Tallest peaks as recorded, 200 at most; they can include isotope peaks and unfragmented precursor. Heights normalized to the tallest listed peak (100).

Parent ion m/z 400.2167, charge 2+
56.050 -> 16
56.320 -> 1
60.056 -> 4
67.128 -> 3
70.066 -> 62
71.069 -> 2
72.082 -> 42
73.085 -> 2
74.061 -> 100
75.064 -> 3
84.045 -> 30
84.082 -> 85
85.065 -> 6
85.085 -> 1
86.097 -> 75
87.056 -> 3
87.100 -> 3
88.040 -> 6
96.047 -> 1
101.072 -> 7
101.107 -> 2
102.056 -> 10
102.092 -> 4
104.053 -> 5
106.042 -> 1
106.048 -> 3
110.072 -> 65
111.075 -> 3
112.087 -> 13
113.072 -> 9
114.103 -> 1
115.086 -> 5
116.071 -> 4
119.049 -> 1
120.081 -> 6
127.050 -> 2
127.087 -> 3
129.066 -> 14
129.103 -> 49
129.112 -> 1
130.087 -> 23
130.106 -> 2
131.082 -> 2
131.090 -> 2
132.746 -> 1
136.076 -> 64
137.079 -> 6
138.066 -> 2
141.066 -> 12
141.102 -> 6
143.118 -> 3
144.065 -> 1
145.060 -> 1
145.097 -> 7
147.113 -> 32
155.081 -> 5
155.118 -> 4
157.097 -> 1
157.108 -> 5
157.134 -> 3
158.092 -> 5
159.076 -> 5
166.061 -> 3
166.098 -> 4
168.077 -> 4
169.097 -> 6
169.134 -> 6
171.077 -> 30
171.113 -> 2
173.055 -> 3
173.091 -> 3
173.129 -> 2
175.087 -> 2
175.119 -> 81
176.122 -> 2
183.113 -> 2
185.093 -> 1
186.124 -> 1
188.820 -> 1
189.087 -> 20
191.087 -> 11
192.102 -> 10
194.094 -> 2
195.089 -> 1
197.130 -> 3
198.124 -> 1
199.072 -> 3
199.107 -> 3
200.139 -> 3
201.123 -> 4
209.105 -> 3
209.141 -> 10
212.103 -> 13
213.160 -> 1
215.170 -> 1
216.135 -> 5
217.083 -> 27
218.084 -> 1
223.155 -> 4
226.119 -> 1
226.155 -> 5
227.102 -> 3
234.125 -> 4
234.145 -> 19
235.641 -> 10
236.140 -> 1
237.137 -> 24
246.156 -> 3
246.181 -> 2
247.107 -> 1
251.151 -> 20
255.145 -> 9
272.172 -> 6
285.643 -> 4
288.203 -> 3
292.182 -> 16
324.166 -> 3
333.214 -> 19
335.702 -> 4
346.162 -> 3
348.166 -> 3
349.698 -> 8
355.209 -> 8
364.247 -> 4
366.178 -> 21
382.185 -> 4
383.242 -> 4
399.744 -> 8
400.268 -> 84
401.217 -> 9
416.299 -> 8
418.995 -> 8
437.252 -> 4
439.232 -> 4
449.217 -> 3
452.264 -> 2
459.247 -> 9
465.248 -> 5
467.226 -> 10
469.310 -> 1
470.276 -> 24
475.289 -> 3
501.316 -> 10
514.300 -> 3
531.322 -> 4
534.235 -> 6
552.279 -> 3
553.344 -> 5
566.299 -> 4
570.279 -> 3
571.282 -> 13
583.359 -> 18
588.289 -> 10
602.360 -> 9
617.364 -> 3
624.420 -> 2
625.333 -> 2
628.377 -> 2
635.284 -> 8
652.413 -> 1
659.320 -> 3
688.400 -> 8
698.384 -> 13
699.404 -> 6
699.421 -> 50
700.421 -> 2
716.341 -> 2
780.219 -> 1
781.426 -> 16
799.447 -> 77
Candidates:
* TDLHVSK (confidence 0.90)
Mods: none; Formula: C34H58N10O12; Matched intensity: 41%; Bonds covered: 6 of 6; Taxon: Streptomyces rimosus; Observed mass: 798.419 Da; Residues the ladder does not order: none
Peaks accounted for: 72.08 -> imm V; 73.09 -> imm V 13C; 74.06 -> a1; 75.06 -> a1 13C; 84.08 -> imm K-NH3; 85.09 -> imm K-NH3 13C; 86.10 -> imm L/I; 87.10 -> imm L/I 13C; 88.04 -> imm D; 101.11 -> imm K; 110.07 -> imm H; 111.08 -> imm H 13C; 129.10 -> y1-H2O; 130.09 -> y1-NH3; 130.11 -> y1-H2O 13C; 131.09 -> y1-NH3 13C; 147.11 -> y1; 189.09 -> a2; 199.07 -> b2-H2O; 216.14 -> y2-H2O; 217.08 -> b2; 218.08 -> b2 13C; 234.15 -> y2; 235.64 -> y4++; 236.14 -> y4++ 13C; 292.18 -> y5++; 324.17 -> internal HVS; 333.21 -> y3; 349.70 -> y6++; 366.18 -> internal DLH; 437.25 -> internal LHVS; 439.23 -> a4; 449.22 -> b4-H2O; 452.26 -> y4-H2O; 465.25 -> internal DLHV; 467.23 -> b4; 470.28 -> y4; 566.30 -> b5; 583.36 -> y5; 698.38 -> y6

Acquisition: The sample was taken from Streptomyces rimosus subsp. rimosus. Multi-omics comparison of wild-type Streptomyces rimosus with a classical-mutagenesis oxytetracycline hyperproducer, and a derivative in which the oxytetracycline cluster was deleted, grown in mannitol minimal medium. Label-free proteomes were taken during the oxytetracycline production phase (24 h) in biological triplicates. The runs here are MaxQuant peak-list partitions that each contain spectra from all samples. Sample conditions: material: cells. Enzymatic digestion was performed using trypsin. Spectrometer: Q Exactive HF. Multiply charged fragments may be listed at their singly charged m/z, since the data were charge-deconvoluted.